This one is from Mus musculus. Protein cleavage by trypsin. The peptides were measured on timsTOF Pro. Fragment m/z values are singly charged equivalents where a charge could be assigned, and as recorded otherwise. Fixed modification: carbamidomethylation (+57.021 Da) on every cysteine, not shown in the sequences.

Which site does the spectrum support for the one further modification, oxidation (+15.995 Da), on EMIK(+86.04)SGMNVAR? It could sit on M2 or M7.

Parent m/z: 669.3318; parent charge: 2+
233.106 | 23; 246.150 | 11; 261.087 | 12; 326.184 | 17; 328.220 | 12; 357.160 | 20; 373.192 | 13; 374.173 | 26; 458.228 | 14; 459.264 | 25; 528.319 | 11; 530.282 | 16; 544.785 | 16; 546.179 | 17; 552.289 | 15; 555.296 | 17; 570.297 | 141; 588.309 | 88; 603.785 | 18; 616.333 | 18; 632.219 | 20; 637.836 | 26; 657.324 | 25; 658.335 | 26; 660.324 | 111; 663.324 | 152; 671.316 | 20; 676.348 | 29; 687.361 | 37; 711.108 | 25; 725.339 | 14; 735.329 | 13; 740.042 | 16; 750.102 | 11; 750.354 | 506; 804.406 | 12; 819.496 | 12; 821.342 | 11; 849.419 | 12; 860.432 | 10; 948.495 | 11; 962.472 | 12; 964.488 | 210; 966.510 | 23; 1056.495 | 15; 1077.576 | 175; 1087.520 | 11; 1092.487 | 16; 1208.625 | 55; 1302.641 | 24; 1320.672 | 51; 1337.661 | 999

The modification lies on M7, hence EMIK(+86.04)SGM(+15.99)NVAR. Take y7 at 750.354, y8 at 964.488 and y9 at 1077.576: this evidence fits M7 and not M2.

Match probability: 0.90
Fragment ions: 1337.661 is precursor, 750.354 is y7, 964.488 is y8, 1077.576 is y9, 663.324 is y6, 570.297 is b4-H2O, 660.324 is precursor-H2O^2, 588.309 is b4, 1208.625 is y10, 374.173 is b3, 657.324 is b5-H2O, 459.264 is y4, 1092.487 is b9, 530.282 is y9-H2O^2, 328.220 is IK(+86.04) internal, 261.087 is b2